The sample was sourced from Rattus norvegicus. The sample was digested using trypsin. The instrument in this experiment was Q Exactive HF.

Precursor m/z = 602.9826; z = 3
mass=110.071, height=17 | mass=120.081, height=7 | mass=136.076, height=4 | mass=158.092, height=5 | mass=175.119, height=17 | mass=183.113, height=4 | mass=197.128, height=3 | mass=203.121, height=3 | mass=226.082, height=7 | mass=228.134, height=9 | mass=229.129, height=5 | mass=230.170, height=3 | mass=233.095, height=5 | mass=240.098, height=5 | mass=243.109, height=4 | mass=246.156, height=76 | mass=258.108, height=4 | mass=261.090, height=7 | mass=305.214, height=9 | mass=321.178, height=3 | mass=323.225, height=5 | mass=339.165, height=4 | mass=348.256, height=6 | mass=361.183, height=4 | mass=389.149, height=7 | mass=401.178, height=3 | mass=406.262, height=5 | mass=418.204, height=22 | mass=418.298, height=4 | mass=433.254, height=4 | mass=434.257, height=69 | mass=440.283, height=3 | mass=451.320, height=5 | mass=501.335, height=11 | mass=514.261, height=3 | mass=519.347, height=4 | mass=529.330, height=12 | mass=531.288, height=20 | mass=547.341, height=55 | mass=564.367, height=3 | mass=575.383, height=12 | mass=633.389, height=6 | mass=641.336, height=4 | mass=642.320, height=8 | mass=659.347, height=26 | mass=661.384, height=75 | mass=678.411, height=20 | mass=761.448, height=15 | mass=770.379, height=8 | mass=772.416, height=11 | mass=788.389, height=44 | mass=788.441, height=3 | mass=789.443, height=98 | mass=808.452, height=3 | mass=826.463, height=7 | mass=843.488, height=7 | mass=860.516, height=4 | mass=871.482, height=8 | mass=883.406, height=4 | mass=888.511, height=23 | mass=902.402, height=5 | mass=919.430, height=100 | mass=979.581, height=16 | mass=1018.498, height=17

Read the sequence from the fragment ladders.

The precursor has m/z 602.9826 and charge 3+, which gives a neutral mass of 1805.926 Da.

Series: y; read from: C-terminus; start: water plus a proton (19.018):
y1 175.119: +156.101 = R
y2 246.156: +71.037 = A
y3 361.183: +115.027 = D
y4 418.204: +57.021 = G
y5 531.288: +113.084 = L/I
y6 659.347: +128.059 = Q
y7 788.389: +129.042 = E
y8 919.430: +131.041 = M
y9 1018.498: +99.068 = V
Going from the last y ion to the whole peptide (MH+): 788.44 = a stretch that the mass alone does not identify

b series, N-terminal end first, starting from the mass of a proton (1.007):
b1 434.257: +433.250 = E with the terminal +304.21
b2 547.341: +113.084 = L/I
b3 661.384: +114.043 = N
b4 789.443: +128.059 = Q
b5 888.511: +99.068 = V

Match = (+304.21)-ELNQVMEQLGDAR, mass (calc.) = 1805.927 Da. These steps cannot tell L from I.

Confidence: 99%
Assigned peaks:
| m/z | ion |
|---|---|
| 158.092 | y(1)-NH3 |
| 175.119 | y(1) |
| 228.134 | internal LN |
| 229.129 | y(2)-NH3 |
| 233.095 | internal ME-CO |
| 240.098 | internal EQ-H2O |
| 243.109 | internal NQ |
| 246.156 | y(2) |
| 258.108 | internal EQ |
| 261.090 | internal ME |
| 305.214 | intact tag |
| 361.183 | y(3) |
| 389.149 | internal MEQ |
| 401.178 | y(4)-NH3 |
| 406.262 | a(1) |
| 418.204 | y(4) |
| 434.257 | b(1) |
| 514.261 | y(5)-NH3 |
| 519.347 | a(2) |
| 529.330 | b(2)-H2O |
| 531.288 | y(5) |
| 547.341 | b(2) |
| 633.389 | a(3) |
| 641.336 | y(6)-H2O |
| 642.320 | y(6)-NH3 |
| 659.347 | y(6) |
| 661.384 | b(3) |
| 761.448 | a(4) |
| 770.379 | y(7)-H2O |
| 772.416 | b(4)-NH3 |
| 788.389 | y(7) |
| 789.443 | b(4) |
| 860.516 | a(5) |
| 871.482 | b(5)-NH3 |
| 888.511 | b(5) |
| 902.402 | y(8)-NH3 |
| 919.430 | y(8) |
| 1018.498 | y(9) |